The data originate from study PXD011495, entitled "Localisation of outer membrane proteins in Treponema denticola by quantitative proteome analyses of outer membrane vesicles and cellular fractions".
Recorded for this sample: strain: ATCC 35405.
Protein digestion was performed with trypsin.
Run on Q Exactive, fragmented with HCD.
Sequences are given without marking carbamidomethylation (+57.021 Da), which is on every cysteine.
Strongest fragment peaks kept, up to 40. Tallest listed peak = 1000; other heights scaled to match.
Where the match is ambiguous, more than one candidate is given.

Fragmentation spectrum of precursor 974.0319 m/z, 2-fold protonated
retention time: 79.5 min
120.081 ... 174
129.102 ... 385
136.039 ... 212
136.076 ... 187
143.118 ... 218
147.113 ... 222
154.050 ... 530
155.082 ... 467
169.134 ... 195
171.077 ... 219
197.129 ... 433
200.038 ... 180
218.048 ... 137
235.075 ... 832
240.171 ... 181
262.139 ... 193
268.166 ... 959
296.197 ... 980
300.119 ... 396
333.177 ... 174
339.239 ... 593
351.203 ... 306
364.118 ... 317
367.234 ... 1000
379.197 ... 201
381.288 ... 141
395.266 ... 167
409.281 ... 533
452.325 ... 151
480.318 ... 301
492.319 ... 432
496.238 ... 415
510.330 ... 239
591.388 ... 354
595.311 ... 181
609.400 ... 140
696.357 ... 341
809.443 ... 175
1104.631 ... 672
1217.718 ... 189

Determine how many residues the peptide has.
18 residues in total.

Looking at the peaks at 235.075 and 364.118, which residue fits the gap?
It works out to 129.043, which fits glutamate (E) (residue mass 129.043).

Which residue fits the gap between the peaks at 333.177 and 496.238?
A gap of 163.061 fits tyrosine (Y), residue mass 163.063.

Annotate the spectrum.
147.113 y(1), 262.139 y(2), 333.177 y(3), 496.238 y(4), 595.311 y(5), 696.357 y(6), 809.443 y(7), 1104.631 y(10), 1217.718 y(11), 235.075 b(2), 364.118 b(3), 129.102 y(1)-H2O, 171.077 b(2)-CH4SO, 300.119 b(3)-CH4SO, 268.166 internal PGL, 296.197 internal PVV, 367.234 internal PGLV, 409.281 internal VIPV, 480.318 internal PGLVI, 510.330 internal PVVIT, 609.400 internal PVVITV, 136.076 imm(Y)

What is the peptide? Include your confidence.
SM(ox)EPGLVIPVVITVYADK
How sure: 99%

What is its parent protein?
Large ribosomal subunit protein uL11 (rplK, P62443), residues 49 to 66.

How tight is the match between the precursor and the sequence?
The mass error is +3.0 ppm, as the calculated m/z is 974.0290.

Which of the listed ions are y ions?
y1, y2, y3, y4, y5, y6, y7, y10 and y11.

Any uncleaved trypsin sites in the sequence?
No site was missed.